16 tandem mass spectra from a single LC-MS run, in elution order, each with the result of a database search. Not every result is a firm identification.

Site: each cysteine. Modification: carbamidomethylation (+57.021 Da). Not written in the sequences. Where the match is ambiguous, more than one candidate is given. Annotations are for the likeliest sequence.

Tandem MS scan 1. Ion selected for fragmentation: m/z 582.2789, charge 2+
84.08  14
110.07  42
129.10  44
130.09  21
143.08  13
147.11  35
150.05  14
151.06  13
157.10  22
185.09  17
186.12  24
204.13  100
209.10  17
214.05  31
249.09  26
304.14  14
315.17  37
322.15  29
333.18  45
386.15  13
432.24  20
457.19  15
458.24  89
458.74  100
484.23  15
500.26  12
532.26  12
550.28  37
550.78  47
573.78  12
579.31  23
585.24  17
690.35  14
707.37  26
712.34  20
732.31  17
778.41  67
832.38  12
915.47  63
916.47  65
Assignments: 147.11 -> y1 | 204.13 -> y2 | 333.18 -> y3 | 432.24 -> y4 | 579.31 -> y5 | 707.37 -> y6 | 778.41 -> y7 | 915.47 -> y8 | 458.24 -> y8²⁺ | 249.09 -> b2 | 386.15 -> b3 | 457.19 -> b4 | 585.24 -> b5 | 732.31 -> b6 | 129.10 -> y1-H2O | 130.09 -> y1-NH3 | 186.12 -> y2-H2O | 315.17 -> y3-H2O | 690.35 -> y6-NH3 | 185.09 -> b2-CH4SO | 322.15 -> b3-CH4SO | 550.28 -> precursor-CH4SO²⁺ | 209.10 -> int(HA) | 484.23 -> int(HAQF) | 84.08 -> imm. K-NH3 | 110.07 -> imm. H | 458.74 -> y8²⁺ iso1 | 550.78 -> precursor-CH4SO²⁺ iso1 | 916.47 -> y8 iso1
What it could be:
1) TM(+15.99)HAQFVEGK - confident, 99%
Monoisotopic mass: 1162.5441 Da
Precursor error: -0.7 ppm
Bond coverage: 8 of 9
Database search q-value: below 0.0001

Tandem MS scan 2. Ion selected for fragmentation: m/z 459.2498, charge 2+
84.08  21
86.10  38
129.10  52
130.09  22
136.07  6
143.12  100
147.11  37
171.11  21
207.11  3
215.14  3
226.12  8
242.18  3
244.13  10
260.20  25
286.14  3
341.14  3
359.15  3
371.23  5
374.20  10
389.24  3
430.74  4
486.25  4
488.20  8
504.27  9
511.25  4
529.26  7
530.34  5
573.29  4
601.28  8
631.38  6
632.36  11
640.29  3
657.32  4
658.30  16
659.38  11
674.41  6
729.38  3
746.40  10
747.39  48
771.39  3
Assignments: 147.11 -> y1 | 260.20 -> y2 | 389.24 -> y3 | 504.27 -> y4 | 632.36 -> y5 | 747.39 -> y6 | 374.20 -> y6²⁺ | 430.74 -> y7²⁺ | 171.11 -> b2 | 286.14 -> b3 | 529.26 -> b5 | 658.30 -> b6 | 771.39 -> b7 | 129.10 -> y1-H2O | 130.09 -> y1-NH3 | 242.18 -> y2-H2O | 371.23 -> y3-H2O | 486.25 -> y4-H2O | 729.38 -> y6-H2O | 511.25 -> b5-H2O | 640.29 -> b6-H2O | 143.12 -> a2 | 244.13 -> int(DK) | 359.15 -> int(DKD) | 488.20 -> int(DKDE) | 84.08 -> imm. K-NH3 | 86.10 -> imm. L/I
What it could be:
1) GIDKDELK - likely, 75%

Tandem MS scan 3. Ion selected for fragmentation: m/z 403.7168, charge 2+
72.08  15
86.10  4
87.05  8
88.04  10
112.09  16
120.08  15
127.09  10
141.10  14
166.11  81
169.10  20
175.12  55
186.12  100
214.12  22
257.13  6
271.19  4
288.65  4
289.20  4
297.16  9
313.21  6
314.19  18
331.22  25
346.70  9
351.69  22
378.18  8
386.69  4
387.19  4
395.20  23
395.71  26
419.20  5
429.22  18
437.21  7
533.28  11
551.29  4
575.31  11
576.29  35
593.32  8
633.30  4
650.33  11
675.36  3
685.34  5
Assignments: 175.12 -> y1 | 650.33 -> y6 | 633.30 -> y6-NH3 | 429.22 -> b4-NH3 | 395.20 -> precursor-NH3²⁺ | 112.09 -> imm. R-NH3 | 120.08 -> imm. F
What it could be:
1) RFAAGER - probable, 85%
Monoisotopic mass: 805.4195 Da
Precursor error: -0.5 ppm
Bond coverage: 2 of 6
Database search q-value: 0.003

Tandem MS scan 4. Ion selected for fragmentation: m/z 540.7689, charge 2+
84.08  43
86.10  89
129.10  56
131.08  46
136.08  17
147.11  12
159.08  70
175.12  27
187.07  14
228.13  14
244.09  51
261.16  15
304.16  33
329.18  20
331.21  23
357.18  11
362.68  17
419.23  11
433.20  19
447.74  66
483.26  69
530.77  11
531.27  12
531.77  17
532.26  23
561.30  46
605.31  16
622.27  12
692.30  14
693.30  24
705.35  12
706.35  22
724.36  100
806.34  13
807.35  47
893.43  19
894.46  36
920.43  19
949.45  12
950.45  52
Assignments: 175.12 -> y1 | 304.16 -> y2 | 433.20 -> y3 | 561.30 -> y4 | 724.36 -> y5 | 362.68 -> y5²⁺ | 419.23 -> y6²⁺ | 894.46 -> y7 | 447.74 -> y7²⁺ | 483.26 -> y8²⁺ | 187.07 -> b2 | 244.09 -> b3 | 357.18 -> b4 | 706.35 -> y5-H2O | 159.08 -> a2 | 329.18 -> a4 | 531.77 -> precursor-H2O²⁺ | 532.26 -> precursor-NH3²⁺ | 84.08 -> imm. K-NH3 | 86.10 -> imm. L/I | 136.08 -> imm. Y
What it could be:
1) DAGLYKEER - confident, 99%
Monoisotopic mass: 1079.5247 Da
Precursor error: -1.4 ppm
Bond coverage: 8 of 8
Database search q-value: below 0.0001
Organism: Prevotella intermedia

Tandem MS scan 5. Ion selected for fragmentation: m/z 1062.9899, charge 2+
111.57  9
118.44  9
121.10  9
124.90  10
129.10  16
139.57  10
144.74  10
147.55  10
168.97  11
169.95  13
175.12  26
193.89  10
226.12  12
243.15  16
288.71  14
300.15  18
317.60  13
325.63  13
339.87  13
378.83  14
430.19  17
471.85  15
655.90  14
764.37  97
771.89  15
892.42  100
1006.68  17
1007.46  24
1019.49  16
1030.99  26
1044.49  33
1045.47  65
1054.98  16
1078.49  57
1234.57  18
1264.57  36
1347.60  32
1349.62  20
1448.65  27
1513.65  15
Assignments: 175.12 -> y1 | 764.37 -> y7 | 892.42 -> y9 | 1007.46 -> y10 | 1078.49 -> y11 | 1264.57 -> y12 | 300.15 -> b3 | 1347.60 -> y13-CH4SO | 1448.65 -> y14-CH4SO | 1030.99 -> precursor-CH4SO²⁺ | 226.12 -> int(GAP)
What it could be:
1) IADANKTM(+15.99)WADGAPGYQSGR - probable, 90%
Monoisotopic mass: 2123.9695 Da
Precursor error: -2.0 ppm
Bond coverage: 7 of 19
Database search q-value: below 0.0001

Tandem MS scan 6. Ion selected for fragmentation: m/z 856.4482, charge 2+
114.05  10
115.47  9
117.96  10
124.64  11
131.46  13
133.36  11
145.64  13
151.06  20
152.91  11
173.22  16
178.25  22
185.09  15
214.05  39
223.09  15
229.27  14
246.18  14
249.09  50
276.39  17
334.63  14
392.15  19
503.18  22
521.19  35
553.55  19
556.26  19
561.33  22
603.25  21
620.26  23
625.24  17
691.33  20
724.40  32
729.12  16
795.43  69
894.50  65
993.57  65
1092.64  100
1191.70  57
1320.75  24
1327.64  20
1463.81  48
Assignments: 561.33 -> y5 | 724.40 -> y6 | 795.43 -> y7 | 1463.81 -> y13 | 249.09 -> b2 | 185.09 -> b2-CH4SO
What it could be:
1) TM(+15.99)EEVVVIAYGTQKK - probable, 85%
Monoisotopic mass: 1710.8862 Da
Precursor error: -2.6 ppm
Bond coverage: 4 of 14
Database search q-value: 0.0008
Organism: Prevotella intermedia

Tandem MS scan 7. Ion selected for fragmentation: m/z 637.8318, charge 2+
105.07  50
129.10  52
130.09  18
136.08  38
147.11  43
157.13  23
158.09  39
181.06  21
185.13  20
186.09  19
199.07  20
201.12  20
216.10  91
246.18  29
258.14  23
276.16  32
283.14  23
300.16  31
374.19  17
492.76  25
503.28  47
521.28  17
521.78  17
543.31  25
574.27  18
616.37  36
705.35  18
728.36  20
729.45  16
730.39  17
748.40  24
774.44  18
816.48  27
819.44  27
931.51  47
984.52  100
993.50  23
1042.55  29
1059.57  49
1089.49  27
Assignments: 147.11 -> y1 | 276.16 -> y2 | 503.28 -> y5 | 616.37 -> y6 | 729.45 -> y7 | 816.48 -> y8 | 931.51 -> y9 | 1059.57 -> y10 | 216.10 -> b2 | 129.10 -> y1-H2O | 130.09 -> y1-NH3 | 258.14 -> y2-H2O | 1042.55 -> y10-NH3 | 521.28 -> y10-H2O²⁺ | 199.07 -> b2-NH3 | 201.12 -> int(SL) | 300.16 -> int(AVE) | 521.78 -> y10-H2O²⁺ iso1
What it could be:
1) SQQDSLLGAVEK - confident, 99%
Monoisotopic mass: 1273.6514 Da
Precursor error: -1.8 ppm
Bond coverage: 8 of 11
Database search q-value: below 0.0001

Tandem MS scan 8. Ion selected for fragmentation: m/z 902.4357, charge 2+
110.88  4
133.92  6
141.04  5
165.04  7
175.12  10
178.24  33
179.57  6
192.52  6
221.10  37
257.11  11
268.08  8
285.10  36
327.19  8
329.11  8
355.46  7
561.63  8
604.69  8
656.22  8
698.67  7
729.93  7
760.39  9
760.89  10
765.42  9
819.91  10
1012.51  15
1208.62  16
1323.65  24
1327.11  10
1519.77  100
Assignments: 175.12 -> y1 | 765.42 -> y7 | 1208.62 -> y11 | 1323.65 -> y12 | 1519.77 -> y14 | 760.39 -> y14²⁺ | 285.10 -> b2 | 819.91 -> y15-H2O²⁺ | 221.10 -> b2-CH4SO | 257.11 -> a2 | 760.89 -> y14²⁺ iso1
What it could be:
1) M(+15.99)HPVDSNELSFTLAAR - probable, 90%
Monoisotopic mass: 1802.8621 Da
Precursor error: -2.9 ppm
Bond coverage: 5 of 15
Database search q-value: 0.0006

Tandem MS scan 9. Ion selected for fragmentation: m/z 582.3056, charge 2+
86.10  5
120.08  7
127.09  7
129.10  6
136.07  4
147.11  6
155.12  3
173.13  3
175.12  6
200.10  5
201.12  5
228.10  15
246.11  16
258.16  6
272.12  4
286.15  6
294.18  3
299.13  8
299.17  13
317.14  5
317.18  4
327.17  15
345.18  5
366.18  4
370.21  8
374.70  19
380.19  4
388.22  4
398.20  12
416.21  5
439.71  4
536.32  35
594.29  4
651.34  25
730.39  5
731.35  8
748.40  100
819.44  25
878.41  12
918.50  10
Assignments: 175.12 -> y1 | 536.32 -> y4 | 651.34 -> y5 | 748.40 -> y6 | 374.70 -> y6²⁺ | 819.44 -> y7 | 918.50 -> y8 | 246.11 -> b3 | 345.18 -> b4 | 416.21 -> b5 | 730.39 -> y6-H2O | 228.10 -> b3-H2O | 327.17 -> b4-H2O | 398.20 -> b5-H2O | 317.18 -> a4 | 388.22 -> a5 | 173.13 -> int(TV-CO) | 201.12 -> int(TV) | 86.10 -> imm. L/I | 120.08 -> imm. F
What it could be:
1) SGTVAPDFTLR - confident, 99%
Monoisotopic mass: 1162.5982 Da
Precursor error: -1.4 ppm
Bond coverage: 6 of 10
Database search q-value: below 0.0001
Organism: Prevotella intermedia

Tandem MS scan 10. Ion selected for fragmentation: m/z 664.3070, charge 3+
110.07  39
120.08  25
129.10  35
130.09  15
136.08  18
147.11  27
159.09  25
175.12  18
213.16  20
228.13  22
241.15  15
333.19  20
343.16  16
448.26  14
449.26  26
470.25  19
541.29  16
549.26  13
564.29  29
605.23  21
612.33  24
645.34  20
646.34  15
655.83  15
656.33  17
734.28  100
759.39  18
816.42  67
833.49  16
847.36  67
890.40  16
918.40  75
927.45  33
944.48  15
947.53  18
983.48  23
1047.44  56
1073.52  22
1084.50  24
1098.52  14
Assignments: 147.11 -> y1 | 333.19 -> y2 | 470.25 -> y3 | 541.29 -> y4 | 612.33 -> y5 | 759.39 -> y6 | 816.42 -> y7 | 944.48 -> y8 | 1073.52 -> y9 | 605.23 -> b5 | 734.28 -> b6 | 847.36 -> b7 | 918.40 -> b8 | 1047.44 -> b9 | 129.10 -> y1-H2O | 130.09 -> y1-NH3 | 927.45 -> y8-NH3 | 890.40 -> a8 | 110.07 -> imm. H | 120.08 -> imm. F | 159.09 -> imm. W
What it could be:
1) SDRMDEIAEQGFAAHWK - confident, 99%
Monoisotopic mass: 1989.9003 Da
Precursor error: -0.6 ppm
Bond coverage: 12 of 16
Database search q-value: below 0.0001

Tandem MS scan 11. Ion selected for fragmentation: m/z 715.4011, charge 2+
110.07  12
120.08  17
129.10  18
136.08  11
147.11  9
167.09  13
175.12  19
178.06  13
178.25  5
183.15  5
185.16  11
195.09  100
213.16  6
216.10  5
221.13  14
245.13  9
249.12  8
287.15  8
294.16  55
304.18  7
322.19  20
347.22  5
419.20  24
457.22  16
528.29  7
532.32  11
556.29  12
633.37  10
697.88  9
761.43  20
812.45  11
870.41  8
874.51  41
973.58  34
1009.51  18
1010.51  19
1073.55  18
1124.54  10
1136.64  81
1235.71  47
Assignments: 175.12 -> y1 | 322.19 -> y2 | 532.32 -> y4 | 633.37 -> y5 | 761.43 -> y6 | 874.51 -> y7 | 973.58 -> y8 | 1136.64 -> y9 | 1235.71 -> y10 | 195.09 -> b2 | 294.16 -> b3 | 457.22 -> b4 | 556.29 -> b5 | 304.18 -> y2-H2O | 167.09 -> a2 | 528.29 -> a5 | 185.16 -> int(VL-CO) | 213.16 -> int(VL) | 110.07 -> imm. H | 120.08 -> imm. F | 136.08 -> imm. Y
What it could be:
1) GHVYVLQTPLFR - confident, 99%
Monoisotopic mass: 1428.7878 Da
Precursor error: -0.1 ppm
Bond coverage: 9 of 11
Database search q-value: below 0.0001

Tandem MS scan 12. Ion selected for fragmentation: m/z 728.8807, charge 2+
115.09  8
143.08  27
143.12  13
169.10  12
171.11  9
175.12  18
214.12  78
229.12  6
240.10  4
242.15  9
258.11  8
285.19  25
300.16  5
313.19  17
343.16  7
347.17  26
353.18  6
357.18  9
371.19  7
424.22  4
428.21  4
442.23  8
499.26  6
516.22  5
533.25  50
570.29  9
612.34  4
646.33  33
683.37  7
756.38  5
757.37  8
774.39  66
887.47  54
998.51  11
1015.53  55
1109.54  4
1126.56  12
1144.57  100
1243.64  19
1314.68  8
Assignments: 175.12 -> y1 | 347.17 -> y3 | 533.25 -> y4 | 646.33 -> y5 | 774.39 -> y6 | 887.47 -> y7 | 1015.53 -> y8 | 1144.57 -> y9 | 1243.64 -> y10 | 1314.68 -> y11 | 143.08 -> b2 | 214.12 -> b3 | 313.19 -> b4 | 442.23 -> b5 | 570.29 -> b6 | 683.37 -> b7 | 516.22 -> y4-NH3 | 756.38 -> y6-H2O | 757.37 -> y6-NH3 | 998.51 -> y8-NH3 | 1126.56 -> y9-H2O | 424.22 -> b5-H2O | 115.09 -> a2 | 285.19 -> a4 | 143.12 -> int(AV-CO) | 171.11 -> int(AV) | 229.12 -> int(VE) | 240.10 -> int(EQ-H2O) | 242.15 -> int(QI) | 258.11 -> int(EQ) | 300.16 -> int(AVE) | 353.18 -> int(EQI-H2O) | 357.18 -> int(VEQ) | 371.19 -> int(EQI) | 428.21 -> int(AVEQ)
What it could be:
1) AAAVEQIQIWGDR - confident, 99%
Monoisotopic mass: 1455.7470 Da
Precursor error: -0.1 ppm
Bond coverage: 10 of 12
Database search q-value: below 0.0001
Organism: Prevotella intermedia

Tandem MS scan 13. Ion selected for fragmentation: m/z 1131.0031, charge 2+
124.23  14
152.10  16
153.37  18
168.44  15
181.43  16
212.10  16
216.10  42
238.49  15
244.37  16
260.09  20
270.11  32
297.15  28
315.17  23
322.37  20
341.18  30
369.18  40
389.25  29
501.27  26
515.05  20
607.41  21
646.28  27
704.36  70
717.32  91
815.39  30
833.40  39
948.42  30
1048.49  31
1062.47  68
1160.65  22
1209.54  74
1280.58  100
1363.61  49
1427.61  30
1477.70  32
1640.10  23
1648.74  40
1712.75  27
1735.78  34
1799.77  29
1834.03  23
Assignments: 389.25 -> y3 | 704.36 -> y6 | 833.40 -> y7 | 948.42 -> y8 | 1062.47 -> y9 | 1209.54 -> y10 | 1280.58 -> y11 | 1427.61 -> y12 | 1712.75 -> y15 | 1799.77 -> y16 | 315.17 -> b3 | 815.39 -> y7-H2O | 1363.61 -> y12-CH4SO | 1648.74 -> y15-CH4SO | 1735.78 -> y16-CH4SO | 297.15 -> b3-H2O | 216.10 -> int(SQ) | 260.09 -> int(SGD)
What it could be:
1) VSQFSGDLM(+15.99)AFNDEGEEITR - confident, 99%
Monoisotopic mass: 2259.9954 Da
Precursor error: -1.7 ppm
Bond coverage: 11 of 19
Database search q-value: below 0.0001

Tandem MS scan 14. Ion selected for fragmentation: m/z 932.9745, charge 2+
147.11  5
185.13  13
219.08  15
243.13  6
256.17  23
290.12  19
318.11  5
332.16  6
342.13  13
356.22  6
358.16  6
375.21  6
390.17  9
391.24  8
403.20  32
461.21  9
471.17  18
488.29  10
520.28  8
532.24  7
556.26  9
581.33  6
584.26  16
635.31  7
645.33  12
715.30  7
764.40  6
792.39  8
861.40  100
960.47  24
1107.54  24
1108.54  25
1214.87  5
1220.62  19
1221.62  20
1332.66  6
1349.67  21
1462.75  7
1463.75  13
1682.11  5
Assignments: 147.11 -> y1 | 391.24 -> y3 | 520.28 -> y4 | 635.31 -> y5 | 861.40 -> y7 | 960.47 -> y8 | 1107.54 -> y9 | 1220.62 -> y10 | 1349.67 -> y11 | 1462.75 -> y12 | 185.13 -> b2 | 256.17 -> b3 | 403.20 -> b4 | 645.33 -> b6 | 581.33 -> b6-CH4SO | 375.21 -> a4 | 219.08 -> int(AM(+15.99)) | 243.13 -> int(IE) | 290.12 -> int(AAM(+15.99)) | 332.16 -> int(AM(+15.99)I) | 342.13 -> int(PED) | 356.22 -> int(IEL) | 358.16 -> int(DEL) | 390.17 -> int(M(+15.99)IE) | 461.21 -> int(AM(+15.99)IE) | 471.17 -> int(PEDE) | 584.26 -> int(PEDEL) | 715.30 -> int(PEDELM) | 1108.54 -> y9 iso1 | 1221.62 -> y10 iso1
What it could be:
1) IAAM(+15.99)IELFVPEDELMK - confident, 99%
Monoisotopic mass: 1863.9362 Da
Precursor error: -0.9 ppm
Bond coverage: 12 of 15
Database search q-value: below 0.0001
Organism: Prevotella intermedia

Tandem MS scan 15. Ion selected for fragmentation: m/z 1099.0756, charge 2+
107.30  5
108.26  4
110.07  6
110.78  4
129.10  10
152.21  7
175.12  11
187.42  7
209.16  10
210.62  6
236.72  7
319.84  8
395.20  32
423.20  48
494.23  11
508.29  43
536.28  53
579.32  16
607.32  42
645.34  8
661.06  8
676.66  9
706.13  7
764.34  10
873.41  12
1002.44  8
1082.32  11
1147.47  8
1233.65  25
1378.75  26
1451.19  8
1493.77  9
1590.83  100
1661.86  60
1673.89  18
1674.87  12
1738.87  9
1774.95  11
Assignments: 175.12 -> y1 | 1378.75 -> y12 | 1493.77 -> y13 | 1590.83 -> y14 | 1661.86 -> y15 | 1774.95 -> y16 | 423.20 -> b4 | 536.28 -> b5 | 607.32 -> b6 | 494.23 -> b10-NH3²⁺ | 395.20 -> a4 | 508.29 -> a5 | 579.32 -> a6 | 110.07 -> imm. H
What it could be:
1) LGDHIAPDNAANLMVYLLTR - probable, 90%
Monoisotopic mass: 2196.1361 Da
Precursor error: +0.2 ppm
Bond coverage: 6 of 19
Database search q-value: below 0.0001

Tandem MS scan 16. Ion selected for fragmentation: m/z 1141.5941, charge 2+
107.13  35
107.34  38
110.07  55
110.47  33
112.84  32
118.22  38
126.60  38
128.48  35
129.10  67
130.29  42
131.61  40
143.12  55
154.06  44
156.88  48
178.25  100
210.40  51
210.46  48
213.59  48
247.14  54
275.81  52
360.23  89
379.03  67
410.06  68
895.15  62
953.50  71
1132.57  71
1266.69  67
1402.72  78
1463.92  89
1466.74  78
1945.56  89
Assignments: 1466.74 -> y13 | 247.14 -> b2 | 360.23 -> b3 | 953.50 -> b8 | 129.10 -> y1-H2O | 110.07 -> imm. H
What it could be:
1) VFIIDEVHM(+15.99)LSTAAFNAFLK - possible, 60%

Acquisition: Species: Prevotella intermedia ATCC 25611 = DSM 20706. The sample: strain: ATCC 25611. The digesting enzyme was trypsin. The instrument in this experiment was Orbitrap Fusion Lumos.